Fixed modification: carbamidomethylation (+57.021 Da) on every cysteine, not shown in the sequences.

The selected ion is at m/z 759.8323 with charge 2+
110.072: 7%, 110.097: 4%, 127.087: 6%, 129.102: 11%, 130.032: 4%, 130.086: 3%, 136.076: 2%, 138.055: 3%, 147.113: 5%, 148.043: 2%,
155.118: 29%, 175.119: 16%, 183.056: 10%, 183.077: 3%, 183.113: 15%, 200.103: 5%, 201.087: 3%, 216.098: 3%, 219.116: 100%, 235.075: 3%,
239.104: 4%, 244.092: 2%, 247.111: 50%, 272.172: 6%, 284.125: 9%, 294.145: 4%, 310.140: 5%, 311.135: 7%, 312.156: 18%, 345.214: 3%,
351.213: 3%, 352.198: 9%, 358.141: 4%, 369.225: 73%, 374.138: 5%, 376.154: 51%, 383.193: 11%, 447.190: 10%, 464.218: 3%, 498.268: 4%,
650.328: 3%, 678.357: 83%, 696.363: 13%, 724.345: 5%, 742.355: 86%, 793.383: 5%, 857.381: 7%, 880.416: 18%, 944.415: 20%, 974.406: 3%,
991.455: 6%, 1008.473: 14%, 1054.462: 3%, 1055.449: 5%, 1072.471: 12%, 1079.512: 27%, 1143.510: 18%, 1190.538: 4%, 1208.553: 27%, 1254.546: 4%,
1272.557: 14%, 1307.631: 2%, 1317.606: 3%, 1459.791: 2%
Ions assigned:
a2	219.116
y6	742.355
y6-CH4SO	678.357
y3	369.225
b3	376.154
b2	247.111
y10-CH4SO	1079.512
y11-CH4SO	1208.553
y8	944.415
b3-CH4SO	312.156
y10	1143.510
y8-CH4SO	880.416
y1	175.119
b2-CH4SO	183.113
y9-CH4SO	1008.473
y11	1272.557
y9	1072.471
b4-CH4SO	383.193
b4	447.190
y3-NH3	352.198
y7	857.381
y2	272.172
int. PM(ox)E	374.138
y9-NH3	1055.449
y6-H2O	724.345
y7-CH4SO	793.383
int. AQ	200.103
y11-H2O	1254.546
b3-H2O	358.141
y4	498.268
y3-H2O	351.213
int. EA-H2O	183.077
y9-H2O	1054.462
int. QS	216.098
int. EA	201.087
y12-CH4SO	1307.631
Best match: M(ox)VEAQSDPM(ox)EPPR
Probability: 0.99
Could also be: -
Molecular formula: C61H99N17O24S2
Mass error: +0.7 ppm
Explained intensity: 82%
Stretches of unproven order: M1-V2, P8-M9

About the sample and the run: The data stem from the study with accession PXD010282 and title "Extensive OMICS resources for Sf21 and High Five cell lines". The study covers Spodoptera frugiperda and Trichoplusia ni. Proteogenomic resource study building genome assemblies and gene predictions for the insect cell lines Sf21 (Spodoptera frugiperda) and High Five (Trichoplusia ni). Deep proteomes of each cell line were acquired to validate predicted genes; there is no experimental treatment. The sample: strain: Sf21; material: cells; extract: tryptic peptides, high pH reversed-phase prefractionated; method: MaxQuant Andromeda peak list, HCD FTMS. Enzymatic digestion was performed using trypsin. The software merged each recognised isotope cluster into one peak at charge 1.